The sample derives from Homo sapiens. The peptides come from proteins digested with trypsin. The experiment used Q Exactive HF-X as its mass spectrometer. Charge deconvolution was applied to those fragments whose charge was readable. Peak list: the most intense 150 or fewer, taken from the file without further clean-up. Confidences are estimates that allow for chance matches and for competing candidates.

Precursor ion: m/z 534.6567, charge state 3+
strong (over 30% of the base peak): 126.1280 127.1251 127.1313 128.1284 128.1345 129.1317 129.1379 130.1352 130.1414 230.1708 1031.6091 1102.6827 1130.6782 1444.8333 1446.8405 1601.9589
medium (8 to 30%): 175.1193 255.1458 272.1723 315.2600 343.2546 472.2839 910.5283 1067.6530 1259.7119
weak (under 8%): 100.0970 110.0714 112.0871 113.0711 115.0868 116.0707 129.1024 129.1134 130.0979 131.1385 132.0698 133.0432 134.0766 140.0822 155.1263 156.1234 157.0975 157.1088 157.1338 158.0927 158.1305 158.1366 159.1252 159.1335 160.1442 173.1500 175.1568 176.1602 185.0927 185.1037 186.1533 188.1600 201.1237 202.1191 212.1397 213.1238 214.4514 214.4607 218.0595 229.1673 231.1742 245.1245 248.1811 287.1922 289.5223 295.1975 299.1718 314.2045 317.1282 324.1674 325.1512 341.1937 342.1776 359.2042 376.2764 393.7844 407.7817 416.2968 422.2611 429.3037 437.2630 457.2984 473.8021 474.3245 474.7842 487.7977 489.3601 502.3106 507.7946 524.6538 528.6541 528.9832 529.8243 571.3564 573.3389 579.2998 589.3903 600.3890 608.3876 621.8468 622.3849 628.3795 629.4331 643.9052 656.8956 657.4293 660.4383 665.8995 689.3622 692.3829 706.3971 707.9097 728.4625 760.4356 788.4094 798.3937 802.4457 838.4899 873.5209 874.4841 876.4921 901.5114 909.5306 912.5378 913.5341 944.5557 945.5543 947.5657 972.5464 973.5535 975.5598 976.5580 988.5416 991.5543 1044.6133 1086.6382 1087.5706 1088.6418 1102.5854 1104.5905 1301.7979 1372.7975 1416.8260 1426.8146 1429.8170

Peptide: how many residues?
Number of residues: 10.

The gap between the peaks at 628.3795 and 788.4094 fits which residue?
That is a gap of 160.0299, so it matches cysteine (C) with carbamidomethylation (residue mass 160.0306).

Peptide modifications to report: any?
Yes, a TMT 6/10/11-plex tag on the N-terminus, a TMT 6/10/11-plex tag on K3 and carbamidomethylation on C4.

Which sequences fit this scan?
- [TMT6plex]-LNK[TMT6plex]C[Carbamidomethyl]GVISPR [99%]

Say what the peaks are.
112.0871 (imm R-NH3), 126.1280 (tag reporter), 127.1251 (tag reporter), 127.1313 (tag reporter), 128.1284 (tag reporter), 128.1345 (tag reporter), 129.1134 (imm R), 129.1317 (tag reporter), 129.1379 (tag reporter), 130.1352 (tag reporter), 130.1414 (tag reporter), 131.1385 (tag reporter), 133.0432 (imm C(cam)), 157.1088 (y1-H2O), 158.0927 (y1-NH3), 175.1193 (y1), 230.1708 (intact tag), 231.1742 (intact tag iso1), 255.1458 (y2-NH3), 272.1723 (y2), 315.2600 (a1), 317.1282 (int(C[Carbamidomethyl]GV)), 341.1937 (y3-H2O), 342.1776 (y3-NH3), 343.2546 (b1), 359.2042 (y3), 407.7817 (b3++), 429.3037 (a2), 457.2984 (b2), 472.2839 (y4), 487.7977 (b4++), 507.7946 (b5-NH3++), 528.6541 (precursor-H2O+++), 528.9832 (precursor-NH3+++), 571.3564 (y5), 573.3389 (y8++), 621.8468 (y9-NH3++), 622.3849 (b7++), 628.3795 (y6), 656.8956 (b8-H2O++), 665.8995 (b8++), 689.3622 (int(NK[TMT6plex]C[Carbamidomethyl]G)), 788.4094 (y7), 1031.6091 (b5), 1102.6827 (a6), 1130.6782 (b6), 1259.7119 (y9), 1601.9589 (precursor)

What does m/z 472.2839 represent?
m/z 472.2839 corresponds to y4, i.e. the last 4 residues (ISPR), charge 1+.

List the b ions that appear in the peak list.
b1, b2, b3, b4, b5, b6, b7 and b8.

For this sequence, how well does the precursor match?
Computed m/z 534.6569, giving -0.4 ppm error.